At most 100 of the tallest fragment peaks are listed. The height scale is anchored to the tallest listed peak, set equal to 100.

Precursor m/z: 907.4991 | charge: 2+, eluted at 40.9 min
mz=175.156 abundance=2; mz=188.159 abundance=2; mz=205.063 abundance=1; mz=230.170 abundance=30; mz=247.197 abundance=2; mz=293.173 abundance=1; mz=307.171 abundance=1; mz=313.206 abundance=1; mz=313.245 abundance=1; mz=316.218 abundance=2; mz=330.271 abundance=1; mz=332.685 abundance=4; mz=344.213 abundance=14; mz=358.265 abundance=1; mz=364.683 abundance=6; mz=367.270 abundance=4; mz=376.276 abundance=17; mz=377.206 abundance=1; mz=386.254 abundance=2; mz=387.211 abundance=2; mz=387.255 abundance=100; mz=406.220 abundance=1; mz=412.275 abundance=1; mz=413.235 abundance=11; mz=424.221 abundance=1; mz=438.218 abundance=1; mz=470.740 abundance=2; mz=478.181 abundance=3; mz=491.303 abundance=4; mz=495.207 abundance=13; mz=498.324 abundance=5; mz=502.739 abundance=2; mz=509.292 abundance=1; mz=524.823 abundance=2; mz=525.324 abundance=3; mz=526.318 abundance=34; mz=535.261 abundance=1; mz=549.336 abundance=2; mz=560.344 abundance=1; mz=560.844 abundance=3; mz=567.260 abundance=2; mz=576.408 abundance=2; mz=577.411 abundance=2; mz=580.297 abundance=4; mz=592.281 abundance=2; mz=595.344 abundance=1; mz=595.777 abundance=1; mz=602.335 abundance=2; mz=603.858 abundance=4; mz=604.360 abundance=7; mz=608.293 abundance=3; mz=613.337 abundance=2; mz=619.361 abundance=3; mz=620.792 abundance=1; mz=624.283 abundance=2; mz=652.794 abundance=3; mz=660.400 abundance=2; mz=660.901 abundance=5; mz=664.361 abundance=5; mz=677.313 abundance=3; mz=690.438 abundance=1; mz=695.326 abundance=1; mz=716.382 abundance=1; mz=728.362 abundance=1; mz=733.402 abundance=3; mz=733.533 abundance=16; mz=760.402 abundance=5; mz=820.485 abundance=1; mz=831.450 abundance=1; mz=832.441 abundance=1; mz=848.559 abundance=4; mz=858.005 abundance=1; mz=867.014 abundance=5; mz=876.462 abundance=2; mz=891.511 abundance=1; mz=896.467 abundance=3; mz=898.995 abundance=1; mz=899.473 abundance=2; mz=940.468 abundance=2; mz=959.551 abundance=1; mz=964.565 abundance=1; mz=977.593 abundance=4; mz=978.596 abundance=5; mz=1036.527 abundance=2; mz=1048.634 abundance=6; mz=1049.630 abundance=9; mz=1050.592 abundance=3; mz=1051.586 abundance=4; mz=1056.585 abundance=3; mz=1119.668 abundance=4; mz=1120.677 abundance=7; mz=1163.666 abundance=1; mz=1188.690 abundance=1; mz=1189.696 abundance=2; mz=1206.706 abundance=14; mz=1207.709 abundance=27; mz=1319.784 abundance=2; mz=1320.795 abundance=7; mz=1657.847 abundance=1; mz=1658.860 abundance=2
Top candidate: [TMT6plex]-NC[Trioxidation]LSAAEDK[TMT6plex]K[TMT6plex] (0.90)
Elemental formula: C67[13C]12H135N16[15N]3O26S
Calculated mass: 1812.9860 Da
Precursor mass error: -1.3 ppm
Intensity explained: 32%
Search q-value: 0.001
Precursor neutral mass: 1812.984 Da
Peaks accounted for:
- 230.170: cleaved tag
- 316.218: a_1
- 344.213: b_1
- 358.265: y_1-H2O
- 376.276: y_1
- 478.181: b_2-NH3
- 495.207: b_2
- 524.823: y_5(2+)
- 560.344: y_6(2+)
- 580.297: a_3
- 595.344: y_7-NH3(2+)
- 602.335: int(EDK[TMT6plex])
- 603.858: y_7(2+)
- 608.293: b_3
- 660.400: y_8(2+)
- 677.313: b_4-H2O
- 695.326: b_4
- 733.533: y_2
- 848.559: y_3
- 898.995: precursor-NH3(2+)
- 977.593: y_4
- 1048.634: y_5
- 1119.668: y_6
- 1188.690: y_7-H2O
- 1189.696: y_7-NH3
- 1206.706: y_7
- 1319.784: y_8

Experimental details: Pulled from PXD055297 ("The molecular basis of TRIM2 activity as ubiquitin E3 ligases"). The study covers Homo sapiens and Mus musculus. The protease here was trypsin. Fragmented by HCD.